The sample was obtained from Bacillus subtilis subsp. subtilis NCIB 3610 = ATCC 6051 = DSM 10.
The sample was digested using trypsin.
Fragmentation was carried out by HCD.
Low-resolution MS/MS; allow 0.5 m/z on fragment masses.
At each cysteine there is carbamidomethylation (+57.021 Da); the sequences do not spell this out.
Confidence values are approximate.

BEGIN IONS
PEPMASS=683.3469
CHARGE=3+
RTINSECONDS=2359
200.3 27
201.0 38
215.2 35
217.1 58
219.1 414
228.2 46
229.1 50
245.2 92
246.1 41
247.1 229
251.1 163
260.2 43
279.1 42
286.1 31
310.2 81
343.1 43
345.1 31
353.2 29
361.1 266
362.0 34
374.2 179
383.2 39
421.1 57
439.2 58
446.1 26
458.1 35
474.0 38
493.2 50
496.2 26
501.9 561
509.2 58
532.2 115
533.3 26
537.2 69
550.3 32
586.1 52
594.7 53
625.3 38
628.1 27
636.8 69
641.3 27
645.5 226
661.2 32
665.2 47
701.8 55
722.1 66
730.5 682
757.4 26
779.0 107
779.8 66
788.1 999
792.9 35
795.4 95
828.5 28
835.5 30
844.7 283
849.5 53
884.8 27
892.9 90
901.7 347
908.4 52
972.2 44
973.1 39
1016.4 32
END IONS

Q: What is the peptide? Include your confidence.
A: {"DMNIDGITADGKREPIFR": "very strong"}

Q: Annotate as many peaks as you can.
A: a2 (219.1) | b2 (247.1) | b3-H2O (343.1) | b3 (361.1) | b3+i (362.0) | y8(2+) (501.9) | y4 (532.2) | y4+i (533.3) | y11(2+) (645.5) | y5 (661.2) | y13(2+) (730.5) | y14-H2O(2+) (779.0) | y14(2+) (788.1) | y15(2+) (844.7) | y16-H2O(2+) or y16-NH3(2+) (892.9) | y16(2+) (901.7)